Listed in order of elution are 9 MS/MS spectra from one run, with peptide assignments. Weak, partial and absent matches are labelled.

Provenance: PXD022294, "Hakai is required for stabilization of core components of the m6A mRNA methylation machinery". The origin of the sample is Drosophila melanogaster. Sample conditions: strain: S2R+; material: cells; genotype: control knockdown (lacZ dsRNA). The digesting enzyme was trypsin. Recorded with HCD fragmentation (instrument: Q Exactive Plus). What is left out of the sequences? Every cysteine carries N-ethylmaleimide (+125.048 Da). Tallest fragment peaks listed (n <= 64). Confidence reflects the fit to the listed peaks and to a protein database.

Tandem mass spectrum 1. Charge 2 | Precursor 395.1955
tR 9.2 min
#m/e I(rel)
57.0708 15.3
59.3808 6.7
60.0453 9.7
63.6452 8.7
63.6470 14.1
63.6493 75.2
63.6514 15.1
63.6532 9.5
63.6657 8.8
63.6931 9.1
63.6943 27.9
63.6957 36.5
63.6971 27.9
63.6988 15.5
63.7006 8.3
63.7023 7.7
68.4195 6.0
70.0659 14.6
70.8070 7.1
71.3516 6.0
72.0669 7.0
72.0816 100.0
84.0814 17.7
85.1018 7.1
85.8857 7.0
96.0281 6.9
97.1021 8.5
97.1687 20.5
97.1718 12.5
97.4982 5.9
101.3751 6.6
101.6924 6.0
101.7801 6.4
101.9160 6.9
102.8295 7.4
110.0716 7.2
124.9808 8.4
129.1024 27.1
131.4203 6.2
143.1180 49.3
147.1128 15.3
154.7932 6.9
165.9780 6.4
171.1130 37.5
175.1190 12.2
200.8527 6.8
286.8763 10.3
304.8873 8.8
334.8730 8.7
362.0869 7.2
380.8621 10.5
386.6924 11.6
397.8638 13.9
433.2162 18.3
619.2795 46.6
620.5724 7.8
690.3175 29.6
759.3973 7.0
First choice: VAGEGSNR
Confidence: 65%
Alternative assignments: none of these, 35%
Measured neutral mass: 788.376 Da
Peaks accounted for: imm(V) (72.0816), a2+ (143.1180), y6+ (619.2795), b2+ (171.1130), y7+ (690.3175), y4+ (433.2162), y1+ (175.1190), imm(S) (60.0453)

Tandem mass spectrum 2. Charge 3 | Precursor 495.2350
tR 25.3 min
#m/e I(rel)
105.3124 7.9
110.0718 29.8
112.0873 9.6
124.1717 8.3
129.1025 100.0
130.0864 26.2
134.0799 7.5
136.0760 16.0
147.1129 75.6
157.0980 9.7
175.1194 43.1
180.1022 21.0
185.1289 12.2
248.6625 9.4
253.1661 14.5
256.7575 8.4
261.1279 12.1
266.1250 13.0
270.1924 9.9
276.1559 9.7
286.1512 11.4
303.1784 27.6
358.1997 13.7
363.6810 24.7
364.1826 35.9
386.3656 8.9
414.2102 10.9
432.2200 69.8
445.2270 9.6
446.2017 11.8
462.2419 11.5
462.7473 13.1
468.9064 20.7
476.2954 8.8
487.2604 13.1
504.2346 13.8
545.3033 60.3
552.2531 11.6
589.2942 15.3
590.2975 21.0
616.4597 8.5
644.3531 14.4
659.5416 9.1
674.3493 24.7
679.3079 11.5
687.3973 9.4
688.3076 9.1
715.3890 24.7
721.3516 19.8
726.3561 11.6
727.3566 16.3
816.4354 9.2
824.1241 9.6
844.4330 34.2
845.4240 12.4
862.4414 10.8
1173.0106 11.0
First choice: QHAGSASGNELEQR
Confidence: 99%
Calculated mass: 1482.6811 Da; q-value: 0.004; Source protein: Dystrophin, isoforms A/C/F/G/H (Dys, Q9VDW6); Residues: 808-821; Measured neutral mass: 1482.683 Da
Peaks accounted for: y3+ (432.2200), y4+ (545.3033), y1+ (175.1194), imm(H) (110.0718), y2+ (303.1784), y5+ (674.3493), b2+ (266.1250), b6+ (552.2531), y2-NH3+ (286.1512), y3-H2O+ (414.2102), imm(R-NH3) (112.0873)

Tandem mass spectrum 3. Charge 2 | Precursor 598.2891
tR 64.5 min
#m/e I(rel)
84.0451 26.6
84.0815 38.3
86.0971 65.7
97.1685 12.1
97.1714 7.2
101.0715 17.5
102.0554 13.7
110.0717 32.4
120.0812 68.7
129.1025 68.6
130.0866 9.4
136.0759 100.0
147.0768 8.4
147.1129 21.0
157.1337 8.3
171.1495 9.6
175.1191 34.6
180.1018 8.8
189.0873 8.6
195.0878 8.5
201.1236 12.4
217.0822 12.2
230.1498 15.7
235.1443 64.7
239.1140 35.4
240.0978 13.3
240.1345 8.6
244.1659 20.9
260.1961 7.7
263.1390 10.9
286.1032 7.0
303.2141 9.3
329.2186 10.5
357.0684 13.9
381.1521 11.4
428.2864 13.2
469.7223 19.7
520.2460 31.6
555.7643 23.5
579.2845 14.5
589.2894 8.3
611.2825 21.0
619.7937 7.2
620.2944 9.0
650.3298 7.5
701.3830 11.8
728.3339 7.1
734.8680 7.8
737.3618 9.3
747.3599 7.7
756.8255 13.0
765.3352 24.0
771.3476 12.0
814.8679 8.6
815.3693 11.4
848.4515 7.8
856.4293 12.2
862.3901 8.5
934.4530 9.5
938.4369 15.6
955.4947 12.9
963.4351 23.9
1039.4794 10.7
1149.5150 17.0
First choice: no peptide assigned
Measured neutral mass: 1194.564 Da

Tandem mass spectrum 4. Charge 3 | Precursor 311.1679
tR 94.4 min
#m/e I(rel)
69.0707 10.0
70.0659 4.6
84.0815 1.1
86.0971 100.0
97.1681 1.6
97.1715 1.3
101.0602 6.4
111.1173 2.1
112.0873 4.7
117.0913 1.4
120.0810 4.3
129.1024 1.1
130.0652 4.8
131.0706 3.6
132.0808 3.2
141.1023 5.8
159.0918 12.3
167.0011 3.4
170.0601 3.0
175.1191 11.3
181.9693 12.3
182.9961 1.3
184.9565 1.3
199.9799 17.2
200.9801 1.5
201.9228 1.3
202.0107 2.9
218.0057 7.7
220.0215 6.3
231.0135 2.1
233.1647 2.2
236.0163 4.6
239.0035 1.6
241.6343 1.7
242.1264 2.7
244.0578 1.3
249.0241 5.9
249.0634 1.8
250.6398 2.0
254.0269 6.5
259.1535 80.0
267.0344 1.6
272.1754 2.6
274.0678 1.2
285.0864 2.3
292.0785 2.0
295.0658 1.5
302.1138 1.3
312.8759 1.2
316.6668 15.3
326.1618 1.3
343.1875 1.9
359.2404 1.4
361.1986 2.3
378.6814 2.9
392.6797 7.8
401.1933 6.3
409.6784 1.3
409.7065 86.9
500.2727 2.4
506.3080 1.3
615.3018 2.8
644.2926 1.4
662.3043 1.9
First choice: no peptide assigned
Measured neutral mass: 930.482 Da

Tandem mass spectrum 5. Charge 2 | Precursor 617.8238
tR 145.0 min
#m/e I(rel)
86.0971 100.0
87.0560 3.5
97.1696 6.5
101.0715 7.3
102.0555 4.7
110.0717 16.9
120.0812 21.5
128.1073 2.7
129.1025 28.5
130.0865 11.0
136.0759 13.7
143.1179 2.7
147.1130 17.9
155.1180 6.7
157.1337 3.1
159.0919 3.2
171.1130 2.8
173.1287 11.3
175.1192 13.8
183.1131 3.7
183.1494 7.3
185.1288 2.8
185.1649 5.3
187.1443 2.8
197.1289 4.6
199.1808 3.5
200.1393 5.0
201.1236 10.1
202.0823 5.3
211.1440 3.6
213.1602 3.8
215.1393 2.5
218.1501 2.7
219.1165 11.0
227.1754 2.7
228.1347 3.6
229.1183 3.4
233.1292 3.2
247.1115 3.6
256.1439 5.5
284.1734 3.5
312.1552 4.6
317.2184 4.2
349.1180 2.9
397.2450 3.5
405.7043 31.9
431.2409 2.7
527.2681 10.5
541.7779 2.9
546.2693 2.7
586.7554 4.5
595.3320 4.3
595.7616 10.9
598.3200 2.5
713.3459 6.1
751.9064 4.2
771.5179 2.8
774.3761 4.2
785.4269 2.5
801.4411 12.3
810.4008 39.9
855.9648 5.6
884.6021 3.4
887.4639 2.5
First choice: not identified
Measured neutral mass: 1233.633 Da

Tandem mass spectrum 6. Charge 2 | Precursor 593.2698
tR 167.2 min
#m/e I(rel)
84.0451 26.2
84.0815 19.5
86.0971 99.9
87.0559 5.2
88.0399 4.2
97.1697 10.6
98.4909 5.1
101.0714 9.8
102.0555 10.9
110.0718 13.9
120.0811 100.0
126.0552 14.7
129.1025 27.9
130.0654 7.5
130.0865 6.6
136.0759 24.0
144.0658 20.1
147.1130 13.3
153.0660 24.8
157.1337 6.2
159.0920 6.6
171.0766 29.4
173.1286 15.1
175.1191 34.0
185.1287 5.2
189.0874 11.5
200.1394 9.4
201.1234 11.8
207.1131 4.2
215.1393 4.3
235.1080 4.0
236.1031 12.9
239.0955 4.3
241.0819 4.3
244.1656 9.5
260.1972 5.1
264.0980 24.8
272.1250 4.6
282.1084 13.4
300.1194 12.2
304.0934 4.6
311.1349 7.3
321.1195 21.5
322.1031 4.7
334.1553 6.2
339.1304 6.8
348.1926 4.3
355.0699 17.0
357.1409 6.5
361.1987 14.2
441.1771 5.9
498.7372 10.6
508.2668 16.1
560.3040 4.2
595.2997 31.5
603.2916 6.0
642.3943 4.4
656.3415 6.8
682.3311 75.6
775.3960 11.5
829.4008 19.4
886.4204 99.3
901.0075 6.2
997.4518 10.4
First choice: no reliable match
Measured neutral mass: 1184.525 Da

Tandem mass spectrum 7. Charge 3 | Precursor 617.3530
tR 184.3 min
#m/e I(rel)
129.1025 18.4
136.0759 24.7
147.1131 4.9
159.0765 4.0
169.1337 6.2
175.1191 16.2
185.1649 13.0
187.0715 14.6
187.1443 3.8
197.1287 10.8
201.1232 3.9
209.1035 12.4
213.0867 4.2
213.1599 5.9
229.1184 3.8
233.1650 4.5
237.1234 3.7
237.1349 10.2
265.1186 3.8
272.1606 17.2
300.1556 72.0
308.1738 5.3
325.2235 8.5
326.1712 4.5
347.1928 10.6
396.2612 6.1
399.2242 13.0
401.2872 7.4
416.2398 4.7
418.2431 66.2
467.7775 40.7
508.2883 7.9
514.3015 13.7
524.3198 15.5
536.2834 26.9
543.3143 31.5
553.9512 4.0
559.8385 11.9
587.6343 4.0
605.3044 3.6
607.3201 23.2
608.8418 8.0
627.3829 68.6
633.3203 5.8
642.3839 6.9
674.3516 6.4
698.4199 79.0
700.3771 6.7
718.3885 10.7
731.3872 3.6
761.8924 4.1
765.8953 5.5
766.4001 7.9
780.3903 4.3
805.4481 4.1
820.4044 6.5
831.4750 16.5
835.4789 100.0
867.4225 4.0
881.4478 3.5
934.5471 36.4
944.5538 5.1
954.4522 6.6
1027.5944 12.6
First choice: no peptide assigned
Measured neutral mass: 1849.037 Da

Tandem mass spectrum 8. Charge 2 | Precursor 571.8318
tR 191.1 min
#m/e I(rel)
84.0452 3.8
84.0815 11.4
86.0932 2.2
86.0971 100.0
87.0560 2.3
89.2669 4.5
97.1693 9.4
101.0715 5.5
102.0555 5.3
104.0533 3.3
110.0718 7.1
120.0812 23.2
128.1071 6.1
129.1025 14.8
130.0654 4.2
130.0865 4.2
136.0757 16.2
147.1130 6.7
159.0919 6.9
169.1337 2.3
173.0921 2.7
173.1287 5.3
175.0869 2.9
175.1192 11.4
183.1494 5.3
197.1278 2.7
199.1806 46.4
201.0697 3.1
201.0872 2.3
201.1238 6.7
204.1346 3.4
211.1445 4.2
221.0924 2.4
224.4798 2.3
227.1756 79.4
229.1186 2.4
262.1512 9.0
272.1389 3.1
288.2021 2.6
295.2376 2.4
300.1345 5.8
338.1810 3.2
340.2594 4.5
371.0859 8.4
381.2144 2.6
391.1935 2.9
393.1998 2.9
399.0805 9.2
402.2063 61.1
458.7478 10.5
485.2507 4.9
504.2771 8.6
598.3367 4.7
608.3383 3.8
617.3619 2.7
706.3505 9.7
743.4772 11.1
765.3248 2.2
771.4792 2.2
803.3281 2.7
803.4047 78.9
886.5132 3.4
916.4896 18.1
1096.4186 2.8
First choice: no reliable match
Measured neutral mass: 1141.649 Da

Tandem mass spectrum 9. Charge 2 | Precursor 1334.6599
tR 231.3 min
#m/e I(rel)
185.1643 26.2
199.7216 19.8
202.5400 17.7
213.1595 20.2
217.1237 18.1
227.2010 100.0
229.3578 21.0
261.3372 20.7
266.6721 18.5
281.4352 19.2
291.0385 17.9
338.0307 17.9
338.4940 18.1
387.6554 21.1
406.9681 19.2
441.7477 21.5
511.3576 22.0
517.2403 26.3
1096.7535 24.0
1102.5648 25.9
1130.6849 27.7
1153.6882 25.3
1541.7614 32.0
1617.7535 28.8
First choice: not identified
Measured neutral mass: 2667.305 Da